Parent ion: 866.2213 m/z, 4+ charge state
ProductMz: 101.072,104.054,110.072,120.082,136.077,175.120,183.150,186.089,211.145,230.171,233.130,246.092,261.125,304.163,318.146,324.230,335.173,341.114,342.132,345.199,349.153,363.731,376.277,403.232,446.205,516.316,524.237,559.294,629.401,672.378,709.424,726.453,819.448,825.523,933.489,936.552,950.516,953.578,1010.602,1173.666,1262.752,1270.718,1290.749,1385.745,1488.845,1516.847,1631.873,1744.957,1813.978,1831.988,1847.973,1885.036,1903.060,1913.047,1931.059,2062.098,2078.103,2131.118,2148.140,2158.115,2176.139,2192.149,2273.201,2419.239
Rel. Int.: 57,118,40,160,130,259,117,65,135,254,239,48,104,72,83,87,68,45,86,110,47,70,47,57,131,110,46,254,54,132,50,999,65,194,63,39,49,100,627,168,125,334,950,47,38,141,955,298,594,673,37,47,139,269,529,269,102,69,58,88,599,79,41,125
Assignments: 175.12 = y_1 +R, 304.16 = y_2 +E, 403.23 = y_3 +V, 516.32 = y_4 +L, 629.40 = y_5 +I, 726.45 = y_6 +P, 363.73 = y_6(2+), 825.52 = y_7 +V, 953.58 = y_8 +Q, 1010.60 = y_9 +G, 1173.67 = y_10 +Y, 1270.72 = y_11 +P, 345.20 = b_1 +[+229.1629]-D, 559.29 = b_3 +VD, 672.38 = b_4 +L, 819.45 = b_5 +F, 933.49 = b_6 +N, 1290.75 = b_7 +K[+229.1629], 1516.85 = b_9 +PE, 1631.87 = b_10 +D, 1744.96 = b_11 +I, 1831.99 = b_12 +S, 1931.06 = b_13 +V, 2078.10 = b_14 +M[+15.9949], 2192.15 = b_15 +N, 709.42 = y_6-17, 936.55 = y_8-17, 1813.98 = b_12-18, 1913.05 = b_13-18, 1262.75 = a_7, 1488.85 = a_9, 1903.06 = a_13, 183.15 = internal-PI-28, 186.09 = internal-GQ, 211.15 = internal-PI, 233.13 = internal-PY-28, 261.13 = internal-PY, 318.15 = internal-PYG, 324.23 = internal-PIL, 342.13 = internal-PED, 349.15 = internal-YGQ, 446.21 = internal-PYGQ, 101.07 = imm. Q, 104.05 = imm. M, 120.08 = imm. F, 136.08 = imm. Y, 230.17 = intact tag
Match: [+229.1629]-DVDLFNK[+229.1629]PEDISVM[+15.9949]NPYGQVPILVER
ID confidence: 90%
Calculated mass: 3460.8318 Da; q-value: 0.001; Measured neutral mass: 3460.856 Da; Residues whose order the peaks leave open: V2-D3, P8-E9

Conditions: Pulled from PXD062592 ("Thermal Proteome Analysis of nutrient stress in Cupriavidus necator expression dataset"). Source species: Cupriavidus necator H16. Conditions of this sample: strain: H16; material: cells. Digestion: trypsin. Run on Q Exactive. Fragment m/z values are singly charged equivalents where a charge could be assigned, and as recorded otherwise.